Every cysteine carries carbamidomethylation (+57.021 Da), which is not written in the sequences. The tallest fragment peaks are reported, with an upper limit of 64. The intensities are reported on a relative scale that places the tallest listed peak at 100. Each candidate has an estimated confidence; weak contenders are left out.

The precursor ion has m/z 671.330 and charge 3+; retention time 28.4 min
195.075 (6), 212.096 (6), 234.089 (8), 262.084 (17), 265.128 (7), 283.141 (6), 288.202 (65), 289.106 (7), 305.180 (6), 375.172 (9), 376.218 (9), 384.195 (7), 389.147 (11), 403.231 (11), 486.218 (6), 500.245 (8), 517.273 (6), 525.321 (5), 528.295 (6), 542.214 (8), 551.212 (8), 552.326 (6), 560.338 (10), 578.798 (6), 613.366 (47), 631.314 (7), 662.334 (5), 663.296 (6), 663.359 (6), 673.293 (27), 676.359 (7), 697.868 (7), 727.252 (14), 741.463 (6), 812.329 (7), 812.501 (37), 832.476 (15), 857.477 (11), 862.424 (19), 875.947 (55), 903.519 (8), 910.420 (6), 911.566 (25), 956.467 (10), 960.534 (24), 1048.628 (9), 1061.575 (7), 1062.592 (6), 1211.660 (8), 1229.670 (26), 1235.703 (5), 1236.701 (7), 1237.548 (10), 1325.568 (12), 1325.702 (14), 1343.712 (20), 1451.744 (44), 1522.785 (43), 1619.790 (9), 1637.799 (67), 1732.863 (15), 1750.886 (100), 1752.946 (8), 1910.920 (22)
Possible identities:
1) TCLDAGCDAHVAKPIDLR [0.99]
PTMs: only the fixed ones | Elemental formula: C83H138N26O28S2 | Matched intensity: 62% | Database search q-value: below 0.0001 | Source protein: histidine kinase (CCNA_03171, A0A0H3CCG2) | Protein positions: 808-825 | Species: Caulobacter vibrioides
Fragment annotation: y16 at 1750.886 | y15 at 1637.799 | y2 at 288.202 | y16(2+) at 875.947 | y5 at 613.366 | y13 at 1451.744 | y14 at 1522.785 | y7 at 812.501 | y8 at 911.566 | y17 at 1910.920 | b2 at 262.084 | y16-18 at 1732.863 | y3 at 403.231 | internal-CLD at 389.147 | y10(2+) at 560.338 | y15-18 at 1619.790 | b3 at 375.172 | y9 at 1048.628 | a2 at 234.089 | b10(2+) at 551.212 | b10-18(2+) at 542.214 | y12(2+) at 697.868 | y6 at 741.463 | b17-18(2+) at 910.420

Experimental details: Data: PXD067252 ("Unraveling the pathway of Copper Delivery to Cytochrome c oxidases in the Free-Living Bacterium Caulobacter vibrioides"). Biological source: Caulobacter vibrioides NA1000. Experimental condition: strain: NA1000; material: whole cells. The digest was prepared with trypsin. Instrument: timsTOF Pro.